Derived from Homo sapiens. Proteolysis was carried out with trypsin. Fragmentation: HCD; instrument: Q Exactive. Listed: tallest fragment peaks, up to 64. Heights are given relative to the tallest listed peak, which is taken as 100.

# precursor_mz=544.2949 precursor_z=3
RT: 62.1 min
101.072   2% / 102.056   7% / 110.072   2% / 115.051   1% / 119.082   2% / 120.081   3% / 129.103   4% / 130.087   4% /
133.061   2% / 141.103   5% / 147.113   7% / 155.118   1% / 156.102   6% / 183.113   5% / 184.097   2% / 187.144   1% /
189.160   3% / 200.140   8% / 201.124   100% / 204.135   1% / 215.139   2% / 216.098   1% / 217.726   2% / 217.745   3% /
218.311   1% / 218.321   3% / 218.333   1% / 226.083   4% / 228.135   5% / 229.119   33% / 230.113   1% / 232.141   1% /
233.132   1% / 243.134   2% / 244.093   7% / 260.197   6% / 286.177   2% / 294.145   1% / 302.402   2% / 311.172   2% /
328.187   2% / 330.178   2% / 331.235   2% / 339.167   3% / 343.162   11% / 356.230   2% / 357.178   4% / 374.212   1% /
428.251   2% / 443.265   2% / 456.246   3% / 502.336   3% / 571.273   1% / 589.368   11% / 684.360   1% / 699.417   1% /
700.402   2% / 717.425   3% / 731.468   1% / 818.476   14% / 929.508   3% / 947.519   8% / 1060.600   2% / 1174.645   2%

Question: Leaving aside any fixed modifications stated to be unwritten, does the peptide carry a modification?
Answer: Yes, the peptide has a diglycine remnant of ubiquitin on K11.

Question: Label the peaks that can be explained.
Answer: 201.124 a2, 229.119 b2, 818.476 y6, 343.162 int(VEN), 589.368 y4, 200.140 int(NL-CO), 947.519 y7, 147.113 y1, 102.056 Imm-E, 244.093 int(EN), 260.197 y2, 228.135 int(NL), 129.103 y1-H2O, 130.087 y1-NH3, 357.178 int(ENL), 226.083 int(EN-H2O), 717.425 y5, 502.336 y3, 929.508 y7-H2O, 339.167 int(ENL-H2O), 456.246 int(IVEN), 700.402 y5-NH3, 328.187 b3, 1060.600 y8, 443.265 int(SK(+114.04)I), 101.072 Imm-Q, 1174.645 y9, 215.139 int(LE-CO), 330.178 int(SK(+114.04)), 356.230 int(K(+114.04)I), 243.134 int(LE), 684.360 b6, 230.113 int(TQ), 571.273 b5, 699.417 y5-H2O, 216.098 int(QS)

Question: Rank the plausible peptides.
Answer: DIVENLETQSK(+114.04)IK [confident]

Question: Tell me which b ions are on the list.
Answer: b2, b3, b5 and b6.

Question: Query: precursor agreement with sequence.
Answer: Theoretical m/z = 544.2931, thus error = +3.4 ppm.